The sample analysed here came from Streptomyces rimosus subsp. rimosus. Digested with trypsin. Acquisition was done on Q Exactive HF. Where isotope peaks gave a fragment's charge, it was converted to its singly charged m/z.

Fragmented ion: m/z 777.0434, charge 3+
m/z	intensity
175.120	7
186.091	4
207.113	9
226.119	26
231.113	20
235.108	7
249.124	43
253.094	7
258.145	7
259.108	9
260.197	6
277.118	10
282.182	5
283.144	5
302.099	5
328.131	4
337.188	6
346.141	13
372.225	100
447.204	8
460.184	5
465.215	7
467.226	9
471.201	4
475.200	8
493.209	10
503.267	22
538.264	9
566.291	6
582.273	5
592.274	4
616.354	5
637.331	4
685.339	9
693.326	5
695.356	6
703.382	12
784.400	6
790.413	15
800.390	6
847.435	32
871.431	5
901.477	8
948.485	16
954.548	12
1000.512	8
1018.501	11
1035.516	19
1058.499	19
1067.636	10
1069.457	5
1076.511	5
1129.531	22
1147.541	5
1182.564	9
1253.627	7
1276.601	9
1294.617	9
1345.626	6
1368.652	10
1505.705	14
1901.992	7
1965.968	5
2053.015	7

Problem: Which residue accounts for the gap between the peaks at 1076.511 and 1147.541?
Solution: Gap: 71.030 | Match: alanine (A) | Residue mass: 71.037

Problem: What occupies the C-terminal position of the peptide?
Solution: Lysine, K.

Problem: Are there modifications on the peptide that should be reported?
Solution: Negative.

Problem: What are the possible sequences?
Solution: EFSFVTLHDAFSTGSSIMPQK
Confidence in the match: 99%

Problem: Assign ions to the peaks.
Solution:
372.225 → y3+
503.267 → y4+
616.354 → y5+
703.382 → y6+
790.413 → y7+
847.435 → y8+
948.485 → y9+
1035.516 → y10+
1253.627 → y12+
1368.652 → y13+
1505.705 → y14+
1965.968 → y18+
2053.015 → y19+
277.118 → b2+
1076.511 → b9+
1147.541 → b10+
1294.617 → b11+
258.145 → y2-NH3+
1018.501 → y10-NH3+
259.108 → b2-H2O+
346.141 → b3-H2O+
493.209 → b4-H2O+
592.274 → b5-H2O+
693.326 → b6-H2O+
1058.499 → b9-H2O+
1129.531 → b10-H2O+
1276.601 → b11-H2O+
249.124 → a2+
207.113 → int. FS-CO
226.119 → int. PQ
235.108 → int. FS
253.094 → int. HD
467.226 → int. TLHD
471.201 → int. HDAF

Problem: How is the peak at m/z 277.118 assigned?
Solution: The peak at m/z 277.118 is the ion b2+, which here means the first 2 residues (EF), charge 1+.

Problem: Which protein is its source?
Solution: Argininosuccinate lyase (argH, A0ABY3ZA43), residues 271 to 291.

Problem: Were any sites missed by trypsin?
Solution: None present.